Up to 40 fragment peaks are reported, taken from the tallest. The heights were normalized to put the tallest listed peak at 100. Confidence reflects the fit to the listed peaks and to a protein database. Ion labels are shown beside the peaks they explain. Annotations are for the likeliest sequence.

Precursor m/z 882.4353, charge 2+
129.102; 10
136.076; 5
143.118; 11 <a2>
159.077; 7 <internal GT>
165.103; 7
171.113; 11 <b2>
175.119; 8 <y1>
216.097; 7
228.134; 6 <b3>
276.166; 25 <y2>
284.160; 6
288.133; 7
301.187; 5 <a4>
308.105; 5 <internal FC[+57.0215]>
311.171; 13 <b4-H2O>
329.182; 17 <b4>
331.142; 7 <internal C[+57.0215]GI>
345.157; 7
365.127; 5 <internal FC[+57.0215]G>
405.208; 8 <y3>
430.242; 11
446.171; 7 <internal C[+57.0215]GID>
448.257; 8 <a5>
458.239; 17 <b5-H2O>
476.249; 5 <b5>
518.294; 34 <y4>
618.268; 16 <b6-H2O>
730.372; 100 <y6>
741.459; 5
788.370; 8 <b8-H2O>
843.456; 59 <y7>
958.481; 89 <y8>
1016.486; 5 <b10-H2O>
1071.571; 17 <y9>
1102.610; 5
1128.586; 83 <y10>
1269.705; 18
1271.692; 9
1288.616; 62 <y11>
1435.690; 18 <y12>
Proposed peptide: GLGTFC[+57.0215]GIDLPDLETR
Confidence: 0.99
Lower-ranked matches: none in contention
Modifications: carbamidomethylation on C6
Molecular formula: C76H122N20O26S
Mass error: +0.0 ppm
Explained intensity: 87%
Backbone bonds with an ion: 13 of 15

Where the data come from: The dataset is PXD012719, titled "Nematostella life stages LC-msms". This one is from Nematostella vectensis. Cleavage enzyme: trypsin. Note that the instrument was Q Exactive. Fragment peaks have been charge-reduced to 1+ wherever their charge could be determined.